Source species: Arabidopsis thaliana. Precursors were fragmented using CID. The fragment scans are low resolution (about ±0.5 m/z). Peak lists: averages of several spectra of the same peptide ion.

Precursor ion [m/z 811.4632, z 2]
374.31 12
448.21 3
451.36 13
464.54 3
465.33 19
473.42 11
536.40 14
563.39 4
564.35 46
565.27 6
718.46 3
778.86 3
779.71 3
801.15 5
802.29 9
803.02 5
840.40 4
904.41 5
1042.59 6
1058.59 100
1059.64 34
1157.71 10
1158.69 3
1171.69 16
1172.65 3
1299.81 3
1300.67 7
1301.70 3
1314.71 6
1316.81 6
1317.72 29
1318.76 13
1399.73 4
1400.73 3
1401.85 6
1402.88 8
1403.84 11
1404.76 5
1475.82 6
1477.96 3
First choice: [iTRAQ8plex]-C[Carbamidomethyl]VPGPNIEK[iTRAQ8plex], 99%
Molecular formula: C57[13C]14H120N18[15N]2O20S; Matched intensity: 63%; Source protein: Putative elongation factor TypA-like SVR3, chloroplastic (SVR3, F4K410); Protein positions: 270-278; Stretches of unproven order: P3-G4, P5-I7
Matched peaks:
- 451.36: y1
- 1058.59: y7
- 1157.71: y8
- 465.33: b1
- 564.35: b2
- 718.46: b4
- 1042.59: b7
- 1171.69: b8
- 563.39: y2-NH3
- 536.40: a2
- 802.29: prec-H2O++
- 565.27: b2 isotope
- 1059.64: y7 isotope
- 1158.69: y8 isotope
- 1172.65: b8 isotope